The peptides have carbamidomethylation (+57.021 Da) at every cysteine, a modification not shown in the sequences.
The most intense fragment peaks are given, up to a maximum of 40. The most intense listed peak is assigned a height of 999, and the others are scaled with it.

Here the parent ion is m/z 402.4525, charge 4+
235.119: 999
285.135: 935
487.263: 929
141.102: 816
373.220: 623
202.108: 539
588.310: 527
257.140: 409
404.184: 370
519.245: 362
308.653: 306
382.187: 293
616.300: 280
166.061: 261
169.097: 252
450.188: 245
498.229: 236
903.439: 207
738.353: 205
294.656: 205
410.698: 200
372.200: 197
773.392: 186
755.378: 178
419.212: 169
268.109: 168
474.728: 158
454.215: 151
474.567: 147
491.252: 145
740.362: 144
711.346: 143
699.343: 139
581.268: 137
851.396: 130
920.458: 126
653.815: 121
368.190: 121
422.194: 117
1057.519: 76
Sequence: APPHFHFGQTNRTP
P(correct): 0.99
Modified residues: none
Monoisotopic mass: 1605.7801 Da
Mass error: +0.5 ppm
Matched intensity: 71%
Backbone bonds with an ion: 8 of 13
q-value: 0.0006
Protein: Elongation factor 1-gamma (Eef1g, Q9D8N0)
Protein positions: 34-47
Taxon: Mus musculus
Order not fixed by the main ion series: A1-P2, P3-H4, G8-Q9, R12-P14
Ion assignments: 373.220 (y(3)); 487.263 (y(4)); 588.310 (y(5)); 294.656 (y(5)^2); 773.392 (y(7)); 920.458 (y(8)); 1057.519 (y(9)); 169.097 (b(2)); 202.108 (b(4)^2); 699.343 (y(6)-17); 755.378 (y(7)-18); 903.439 (y(8)-17); 711.346 (y(12)-17^2); 141.102 (a(2)); 235.119 (internal PH); 257.140 (internal HF-28); 285.135 (internal HF); 372.200 (internal TNR); 382.187 (internal PHF); 422.194 (internal HFH); 519.245 (internal PHFH); 616.300 (internal PPHFH)

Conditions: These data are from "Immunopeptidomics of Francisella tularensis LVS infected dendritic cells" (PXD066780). Protease: none. Data acquired on Q Exactive.